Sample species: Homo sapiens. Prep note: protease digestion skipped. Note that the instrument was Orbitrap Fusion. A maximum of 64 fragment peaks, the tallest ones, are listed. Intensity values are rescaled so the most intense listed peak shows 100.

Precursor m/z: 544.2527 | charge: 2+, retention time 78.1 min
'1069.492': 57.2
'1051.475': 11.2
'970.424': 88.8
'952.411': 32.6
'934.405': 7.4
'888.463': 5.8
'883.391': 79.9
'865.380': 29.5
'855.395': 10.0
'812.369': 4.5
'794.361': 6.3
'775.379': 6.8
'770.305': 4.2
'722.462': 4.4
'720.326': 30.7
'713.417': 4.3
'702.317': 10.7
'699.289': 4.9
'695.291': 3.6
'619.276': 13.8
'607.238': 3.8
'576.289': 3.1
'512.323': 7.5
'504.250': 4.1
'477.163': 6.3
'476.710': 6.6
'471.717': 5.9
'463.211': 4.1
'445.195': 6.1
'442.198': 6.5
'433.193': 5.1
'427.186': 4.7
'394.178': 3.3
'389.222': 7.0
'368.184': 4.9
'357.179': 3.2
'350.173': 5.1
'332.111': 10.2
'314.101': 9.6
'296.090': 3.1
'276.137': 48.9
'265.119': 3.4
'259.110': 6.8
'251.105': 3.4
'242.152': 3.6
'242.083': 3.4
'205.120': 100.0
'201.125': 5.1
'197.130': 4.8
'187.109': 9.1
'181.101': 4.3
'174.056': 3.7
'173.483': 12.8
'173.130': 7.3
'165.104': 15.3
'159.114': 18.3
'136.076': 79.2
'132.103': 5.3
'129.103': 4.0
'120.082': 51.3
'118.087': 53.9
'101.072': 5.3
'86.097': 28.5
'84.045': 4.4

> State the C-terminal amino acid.
Residue: valine (V).

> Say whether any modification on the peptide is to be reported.
None to report.

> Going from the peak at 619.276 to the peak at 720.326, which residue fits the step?
The match is threonine (T): gap 101.050, residue mass 101.048.

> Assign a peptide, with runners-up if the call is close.
FQIDDTYSV (99%)

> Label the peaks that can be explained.
y1 (118.087) | y2 (205.120) | y3 (368.184) | y6 (699.289) | y7 (812.369) | b2 (276.137) | b3 (389.222) | b4 (504.250) | b5 (619.276) | b6 (720.326) | b7 (883.391) | b8 (970.424) | y2-H2O (187.109) | y3-H2O (350.173) | y7-H2O (794.361) | b2-NH3 (259.110) | b6-H2O (702.317) | b7-H2O (865.380) | b8-H2O (952.411) | a7 (855.395) | internal QI (242.152) | internal YS (251.105) | internal TY (265.119) | internal DDT-H2O (314.101) | internal DDT (332.111) | internal QID (357.179) | internal IDDT (445.195) | imm. Q-NH3 (84.045) | imm. L/I (86.097) | imm. Q (101.072) | imm. F (120.082) | imm. Y (136.076)